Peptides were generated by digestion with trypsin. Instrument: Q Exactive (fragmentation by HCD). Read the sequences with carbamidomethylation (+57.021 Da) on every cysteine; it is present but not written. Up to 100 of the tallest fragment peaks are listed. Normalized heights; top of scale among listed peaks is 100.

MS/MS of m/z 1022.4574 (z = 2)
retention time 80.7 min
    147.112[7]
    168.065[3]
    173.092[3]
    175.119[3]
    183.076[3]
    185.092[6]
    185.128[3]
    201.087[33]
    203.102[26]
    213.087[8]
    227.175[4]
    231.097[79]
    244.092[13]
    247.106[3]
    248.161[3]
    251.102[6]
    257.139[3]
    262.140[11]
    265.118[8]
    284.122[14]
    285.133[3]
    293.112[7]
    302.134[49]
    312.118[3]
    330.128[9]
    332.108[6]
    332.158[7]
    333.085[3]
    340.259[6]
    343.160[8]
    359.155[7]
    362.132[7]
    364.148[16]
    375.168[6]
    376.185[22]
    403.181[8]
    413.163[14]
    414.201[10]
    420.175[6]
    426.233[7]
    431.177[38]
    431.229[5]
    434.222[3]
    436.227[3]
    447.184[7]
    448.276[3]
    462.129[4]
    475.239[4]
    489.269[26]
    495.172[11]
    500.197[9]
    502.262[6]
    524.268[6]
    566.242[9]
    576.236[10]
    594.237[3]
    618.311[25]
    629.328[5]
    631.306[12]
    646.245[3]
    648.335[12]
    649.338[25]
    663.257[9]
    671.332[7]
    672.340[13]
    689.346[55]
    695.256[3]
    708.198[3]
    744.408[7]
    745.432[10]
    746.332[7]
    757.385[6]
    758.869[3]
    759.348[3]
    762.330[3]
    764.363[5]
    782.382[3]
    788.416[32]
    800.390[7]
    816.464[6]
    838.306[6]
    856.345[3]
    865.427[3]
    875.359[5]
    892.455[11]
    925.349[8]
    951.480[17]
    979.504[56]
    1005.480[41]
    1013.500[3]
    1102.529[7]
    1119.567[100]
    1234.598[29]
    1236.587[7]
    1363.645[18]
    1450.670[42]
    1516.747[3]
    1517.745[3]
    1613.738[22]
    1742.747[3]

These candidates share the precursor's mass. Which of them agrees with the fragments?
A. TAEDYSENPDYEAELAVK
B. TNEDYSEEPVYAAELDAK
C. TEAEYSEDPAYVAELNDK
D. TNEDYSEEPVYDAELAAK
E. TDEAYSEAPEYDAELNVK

Option C: TEAEYSEDPAYVAELNDK. Number of matched b and y ions: 4 for A, 2 for B, 18 for C, 2 for D and 3 for E.

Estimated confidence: very strong
Fragment annotation: y1 147.112 | internal EA-CO 173.092 | internal EA-H2O 183.076 | internal EA 201.087 | a2 203.102 | b2-H2O 213.087 | b2 231.097 | internal YS 251.102 | y2 262.140 | internal EY-CO 265.118 | b3-H2O 284.122 | internal EY 293.112 | b3 302.134 | internal EAE-H2O 312.118 | internal EAE 330.128 | internal SED 332.108 | internal PAY 332.158 | internal LND 343.160 | y3-NH3 359.155 | internal AEY 364.148 | y3 376.185 | a4 403.181 | b4-H2O 413.163 | b4 431.177 | internal PAYV 431.229 | y4 489.269 | internal YSED 495.172 | b5-H2O 576.236 | b5 594.237 | y5 618.311 | internal PAYVAE 631.306 | b6-H2O 663.257 | y6-H2O 671.332 | y6 689.346 | y7 788.416 | b8 925.349 | y8 951.480 | y9-NH3 1005.480 | y10-NH3 1102.529 | y10 1119.567 | y11 1234.598 | y12 1363.645 | y13 1450.670 | y14 1613.738